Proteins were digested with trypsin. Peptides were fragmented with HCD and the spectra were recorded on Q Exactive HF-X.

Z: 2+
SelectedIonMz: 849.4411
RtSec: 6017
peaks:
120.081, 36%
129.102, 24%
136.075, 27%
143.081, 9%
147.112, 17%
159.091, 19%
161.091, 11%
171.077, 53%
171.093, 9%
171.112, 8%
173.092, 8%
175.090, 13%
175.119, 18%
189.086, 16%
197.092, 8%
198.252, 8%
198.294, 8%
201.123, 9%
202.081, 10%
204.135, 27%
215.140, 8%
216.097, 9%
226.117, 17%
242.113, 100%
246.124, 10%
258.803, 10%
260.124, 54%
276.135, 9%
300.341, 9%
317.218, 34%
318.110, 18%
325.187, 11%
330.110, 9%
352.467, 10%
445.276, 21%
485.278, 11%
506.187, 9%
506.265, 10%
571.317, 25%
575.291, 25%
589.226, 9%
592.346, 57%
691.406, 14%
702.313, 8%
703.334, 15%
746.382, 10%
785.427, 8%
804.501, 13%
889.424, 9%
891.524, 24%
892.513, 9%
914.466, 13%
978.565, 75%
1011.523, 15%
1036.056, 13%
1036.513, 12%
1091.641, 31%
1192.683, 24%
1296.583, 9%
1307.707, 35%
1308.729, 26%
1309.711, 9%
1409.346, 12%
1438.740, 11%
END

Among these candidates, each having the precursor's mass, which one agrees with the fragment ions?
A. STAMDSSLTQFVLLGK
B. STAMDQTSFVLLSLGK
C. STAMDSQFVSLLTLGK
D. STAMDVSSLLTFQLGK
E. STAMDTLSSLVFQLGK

E; STAMDTLSSLVFQLGK.

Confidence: very strong, 99%
Fragment ions:
Imm-F 120.081
y1-H2O 129.102
y1 147.112
a2 161.091
b2-H2O 171.077
internal LG 171.112
internal TA 173.092
b2 189.086
internal LS 201.123
y2 204.135
internal TL 215.140
b3-H2O 242.113
b3 260.124
internal FQ 276.135
y3 317.218
internal AMD 318.110
y4 445.276
b5 506.187
b6-H2O 589.226
y5 592.346
y6 691.406
b7-H2O 702.313
y7 804.501
y8 891.524
y9 978.565
y10 1091.641
y11 1192.683
y12 1307.707
y13 1438.740